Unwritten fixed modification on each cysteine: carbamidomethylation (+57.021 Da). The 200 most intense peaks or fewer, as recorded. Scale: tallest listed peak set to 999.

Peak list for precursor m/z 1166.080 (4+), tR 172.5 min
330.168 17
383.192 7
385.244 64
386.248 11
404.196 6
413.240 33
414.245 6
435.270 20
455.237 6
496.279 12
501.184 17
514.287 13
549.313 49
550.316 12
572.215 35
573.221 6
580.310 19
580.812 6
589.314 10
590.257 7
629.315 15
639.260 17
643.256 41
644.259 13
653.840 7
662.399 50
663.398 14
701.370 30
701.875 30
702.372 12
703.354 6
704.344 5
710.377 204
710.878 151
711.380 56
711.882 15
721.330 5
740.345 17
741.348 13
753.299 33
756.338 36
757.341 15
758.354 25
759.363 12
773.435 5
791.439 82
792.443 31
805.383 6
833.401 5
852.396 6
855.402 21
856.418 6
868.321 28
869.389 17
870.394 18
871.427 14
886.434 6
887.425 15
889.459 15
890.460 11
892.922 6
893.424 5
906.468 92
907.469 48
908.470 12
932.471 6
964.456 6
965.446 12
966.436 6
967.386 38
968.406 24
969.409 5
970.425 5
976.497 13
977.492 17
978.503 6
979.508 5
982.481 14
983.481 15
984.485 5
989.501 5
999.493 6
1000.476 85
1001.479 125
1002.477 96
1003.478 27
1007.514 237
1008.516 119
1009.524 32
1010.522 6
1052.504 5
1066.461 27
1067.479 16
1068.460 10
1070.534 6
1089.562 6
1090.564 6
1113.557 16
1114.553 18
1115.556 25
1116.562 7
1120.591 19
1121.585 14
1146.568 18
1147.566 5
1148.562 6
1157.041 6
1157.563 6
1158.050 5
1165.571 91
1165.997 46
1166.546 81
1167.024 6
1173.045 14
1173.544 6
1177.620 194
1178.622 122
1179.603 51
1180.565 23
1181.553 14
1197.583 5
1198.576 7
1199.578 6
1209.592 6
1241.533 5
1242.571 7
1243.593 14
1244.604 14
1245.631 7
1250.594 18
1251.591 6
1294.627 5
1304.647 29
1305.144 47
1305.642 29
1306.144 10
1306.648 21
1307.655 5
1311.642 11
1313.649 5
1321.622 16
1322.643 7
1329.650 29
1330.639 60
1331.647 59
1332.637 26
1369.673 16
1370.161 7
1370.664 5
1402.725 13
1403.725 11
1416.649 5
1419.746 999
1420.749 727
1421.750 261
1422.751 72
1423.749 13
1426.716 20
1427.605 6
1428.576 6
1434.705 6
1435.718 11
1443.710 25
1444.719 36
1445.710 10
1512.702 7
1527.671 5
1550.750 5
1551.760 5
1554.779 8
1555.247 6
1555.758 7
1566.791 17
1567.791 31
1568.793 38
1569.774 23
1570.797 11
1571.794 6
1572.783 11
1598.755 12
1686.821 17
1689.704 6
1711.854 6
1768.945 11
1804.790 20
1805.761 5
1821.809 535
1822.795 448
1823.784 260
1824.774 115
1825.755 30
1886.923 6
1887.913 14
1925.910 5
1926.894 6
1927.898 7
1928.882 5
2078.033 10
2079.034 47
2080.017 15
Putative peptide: TEMENEFVLIKKDVDEAYMN(deam)KVELESRLEGLTDEINFLR (favoured); or TEMEN(deam)EFVLIKKDVDEAYMNKVELESRLEGLTDEINFLR (outside chance); or TEMENEFVLIKKDVDEAYMNKVELESRLEGLTDEINFLR as its M+1 isotope (outside chance)
Species: Homo sapiens
Observed mass: 4660.291 Da
Identified fragments (best match):
330.17,internal LES
413.24,internal LEGL
414.25,internal LEGL M+1
435.27,y3
549.31,y4
550.32,y4 M+1
580.31,y10-H2O 2+
580.81,y10-H2O 2+ M+1
589.31,y10 2+
653.84,y11 2+
662.40,y5
663.40,y5 M+1
701.37,y12-H2O 2+
701.88,y12-H2O 2+ M+1
702.37,y12-H2O 2+ M+2
710.38,y12 2+
710.88,y12 2+ M+1
711.38,y12 2+ M+2
711.88,y12 2+ M+3
773.44,y6-H2O
791.44,y6
792.44,y6 M+1
906.47,y7
907.47,y7 M+1
908.47,y7 M+2
989.50,y8-H2O
1000.48,b25 3+
1007.51,y8
1008.52,y8 M+1
1009.52,y8 M+2
1010.52,y8 M+3
1120.59,y9
1121.59,y9 M+1
1177.62,y10
1178.62,y10 M+1
1245.63,y21-NH3 2+
1402.73,y12-NH3
1403.73,y12-NH3 M+1
1419.75,y12
1420.75,y12 M+1
1421.75,y12 M+2
1422.75,y12 M+3

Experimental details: Taxonomy: Homo sapiens. Recorded for this sample: strain: OVISE; material: cultured cells; genotype: ARID1A mutant with tet-inducible wild-type ARID1A; treatment: doxycycline (ARID1A induction); dose: 1 µg/ml; time: 96 h; medium: RPMI 1640 with 10% fetal calf serum. Protease: trypsin. Fragmentation technique: HCD.